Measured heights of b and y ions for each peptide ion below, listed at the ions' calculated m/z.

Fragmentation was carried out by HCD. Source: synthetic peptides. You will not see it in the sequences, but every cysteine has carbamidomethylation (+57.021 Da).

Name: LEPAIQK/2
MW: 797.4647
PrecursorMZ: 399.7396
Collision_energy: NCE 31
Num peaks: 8
147.113 8 y1
243.134 32 b2
275.171 29 y2
278.676 47 y5^2+
388.255 25 y3
459.293 24 y4
556.345 100 y5
685.388 2 y6

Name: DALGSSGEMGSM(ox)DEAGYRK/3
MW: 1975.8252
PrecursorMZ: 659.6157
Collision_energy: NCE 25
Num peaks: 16
187.071 16 b2
300.155 7 b3
357.177 4 b4
444.209 1 b5
523.299 1 y4
565.251 1 y10^2+
594.336 1 y5
630.771 4 y11^2+
695.292 3 y12^2+
723.378 3 y6
723.803 12 y13^2+
767.319 19 y14^2+
810.835 28 y15^2+
839.346 100 y16^2+
895.888 25 y17^2+
1129.494 1 y10

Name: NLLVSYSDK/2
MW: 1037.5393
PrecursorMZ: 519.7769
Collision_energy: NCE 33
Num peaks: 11
147.113 19 y1
228.134 59 b2
262.140 14 y2
341.218 40 b3
349.172 32 y3
440.287 3 b4
512.235 21 y4
599.267 67 y5
698.336 87 y6
811.420 100 y7
924.504 3 y8

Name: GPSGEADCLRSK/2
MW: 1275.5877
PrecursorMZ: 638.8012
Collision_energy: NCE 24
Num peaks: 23
147.113 15 y1
155.081 30 b2
234.145 23 y2
242.114 23 b3
299.135 6 b4
390.246 25 y3
428.178 42 b5
499.215 21 b6
503.330 4 y4
518.248 70 y9^2+
522.232 5 b10^2+
561.764 39 y10^2+
565.748 8 b11^2+
610.290 44 y11^2+
614.242 61 b7
663.361 100 y5
778.388 53 y6
849.425 93 y7
887.356 7 b9
978.467 18 y8
1035.489 42 y9
1043.458 24 b10
1122.521 55 y10

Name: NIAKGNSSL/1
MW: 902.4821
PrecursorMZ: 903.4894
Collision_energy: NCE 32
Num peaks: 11
228.134 91 b2
299.171 61 b3
427.266 8 b4
477.230 4 y5
484.288 30 b5
598.331 25 b6
605.325 100 y6
676.362 81 y7
685.363 14 b7
772.395 9 b8
789.446 8 y8

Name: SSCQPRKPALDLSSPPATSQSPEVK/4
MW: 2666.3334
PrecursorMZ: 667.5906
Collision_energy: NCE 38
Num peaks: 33
147.113 40 y1
175.071 25 b2
236.642 4 y4^2+
246.181 60 y2
282.141 5 b7^3+
335.102 13 b3
344.187 4 y6^2+
375.224 5 y3
463.161 14 b4
472.277 100 y4
522.272 8 y10^2+
559.309 72 y5
563.295 12 b10^2+
570.798 25 y11^2+
598.305 6 b17^3+
620.809 47 b11^2+
677.351 19 b12^2+
687.367 31 y6
716.314 12 b6
720.867 16 b13^2+
764.383 41 b14^2+
774.399 48 y7
844.409 12 b7
875.447 47 y8
896.954 4 b17^2+
946.484 22 y9
947.478 13 b18^2+
1012.499 5 b9
1043.537 31 y10
1125.583 7 b10
1240.610 12 b11
1353.694 5 b12
1527.758 7 b14

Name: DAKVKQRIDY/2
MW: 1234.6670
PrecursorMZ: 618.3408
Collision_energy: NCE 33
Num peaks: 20
182.081 3 y1
187.071 3 b2
297.108 3 y2
315.166 15 b3
411.727 2 y6^2+
413.748 8 b7^2+
414.235 36 b4
461.261 4 y7^2+
470.290 14 b8^2+
525.309 37 y8^2+
527.804 36 b9^2+
542.330 2 b5
560.827 44 y9^2+
566.293 11 y4
670.388 2 b6
694.352 36 y5
822.447 100 y6
826.489 2 b7
921.515 82 y7
1049.610 8 y8

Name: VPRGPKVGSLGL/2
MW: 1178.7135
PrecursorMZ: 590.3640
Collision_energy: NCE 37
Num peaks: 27
132.102 32 y1
189.123 57 y2
197.128 11 b2
302.207 21 y3
318.203 13 b6^2+
353.230 31 b3
367.737 18 b7^2+
389.239 4 y4
396.248 21 b8^2+
410.251 11 b4
439.764 41 b9^2+
446.261 6 y5
496.306 41 b10^2+
507.304 13 b5
524.817 27 b11^2+
540.830 52 y11^2+
545.329 7 y6
635.399 100 b6
734.467 54 b7
770.477 5 y8
791.489 53 b8
827.499 12 y9
878.521 37 b9
983.600 11 y10
991.605 12 b10
1048.626 10 b11
1080.652 24 y11

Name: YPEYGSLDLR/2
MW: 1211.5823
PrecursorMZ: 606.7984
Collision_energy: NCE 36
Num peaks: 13
175.119 14 y1
261.123 14 b2
288.203 100 y2
390.166 16 b3
403.230 5 y3
525.267 10 y9^2+
553.229 1 b4
603.346 7 y5
660.367 39 y6
823.431 69 y7
925.394 1 b8
952.473 50 y8
1049.526 15 y9